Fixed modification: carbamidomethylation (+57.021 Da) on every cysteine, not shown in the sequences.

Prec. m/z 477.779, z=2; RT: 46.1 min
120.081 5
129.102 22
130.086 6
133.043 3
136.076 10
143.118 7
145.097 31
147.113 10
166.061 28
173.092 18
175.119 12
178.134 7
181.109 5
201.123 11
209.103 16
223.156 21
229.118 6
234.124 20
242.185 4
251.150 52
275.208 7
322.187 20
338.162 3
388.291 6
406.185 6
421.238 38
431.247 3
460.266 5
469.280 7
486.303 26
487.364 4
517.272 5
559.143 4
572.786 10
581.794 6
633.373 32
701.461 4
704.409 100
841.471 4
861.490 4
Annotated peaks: 175.12 = y1 | 486.30 = y4 | 633.37 = y5 | 704.41 = y6 | 841.47 = y7 | 421.24 = y7^2 | 251.15 = b2 | 322.19 = b3 | 469.28 = y4-NH3 | 223.16 = a2 | 181.11 = HA-CO internal | 209.10 = HA internal | 120.08 = immonium F
Proposed peptides: {"LHAFPITR": "99%"}
Molecular formula: C45H71N13O10
Calculated mass: 953.5447 Da
Matched intensity: 57%
Precursor neutral mass: 953.543 Da
Peptide ends: one end was not made by the enzyme
Residues the ladder does not order: P5-T7

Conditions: Species of origin: Dicentrarchus labrax. Serum proteins run briefly into SDS-PAGE, excised as a single band, trypsin digested; peptides separated by reverse-phase nanoLC (Vanquish Neo) and analysed label-free on an Orbitrap Exploris 480. Sample details: material: blood serum. The peptides result from digestion with trypsin. These spectra were measured on Orbitrap Exploris 480.